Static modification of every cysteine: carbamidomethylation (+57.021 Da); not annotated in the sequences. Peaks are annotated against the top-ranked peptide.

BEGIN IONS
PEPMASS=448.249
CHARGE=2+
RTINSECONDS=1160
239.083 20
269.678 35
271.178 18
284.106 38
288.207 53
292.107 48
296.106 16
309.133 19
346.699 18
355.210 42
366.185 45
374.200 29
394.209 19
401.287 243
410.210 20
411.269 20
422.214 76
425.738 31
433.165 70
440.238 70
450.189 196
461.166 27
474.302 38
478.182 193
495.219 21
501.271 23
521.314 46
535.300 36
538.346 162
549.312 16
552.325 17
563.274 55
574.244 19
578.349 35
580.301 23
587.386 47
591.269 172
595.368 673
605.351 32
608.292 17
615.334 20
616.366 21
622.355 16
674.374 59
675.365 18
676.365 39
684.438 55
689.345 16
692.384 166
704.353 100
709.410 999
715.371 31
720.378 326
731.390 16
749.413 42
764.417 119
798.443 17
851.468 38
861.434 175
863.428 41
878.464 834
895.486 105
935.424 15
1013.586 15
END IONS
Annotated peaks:
mz,ion
288.207,y2 +LR
401.287,y3 +L
538.346,y4 +H
269.678,y4++
595.368,y5 +G
709.410,y6 +N
355.210,y6++
608.292,b5
271.178,y2-NH3
521.314,y4-NH3
578.349,y5-NH3
692.384,y6-NH3
346.699,y6-NH3++
284.106,b2-NH3
478.182,b4-NH3
591.269,b5-NH3
704.353,b6-NH3
580.301,a5
895.486,p
309.133,internal NGH
422.214,internal NGHL
Proposed sequence: WNGHLLR
Confidence in the match: very high
Close rivals: none in contention
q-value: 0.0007 | Source protein: Phosphatidylinositol-3-phosphatase SAC1 (Sacm1l, Q9EP69) | Protein positions: 168-174 | Species: Mus musculus | Specificity: one end was not made by the enzyme | Residues the ladder does not order: L6-R7

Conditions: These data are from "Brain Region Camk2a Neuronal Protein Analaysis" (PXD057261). Taxonomy: Mus musculus. Conditions of this sample: extract: BONCAT-labelled protein enrichment (DBCO beads). Protease used: trypsin. Which instrument? timsTOF Pro.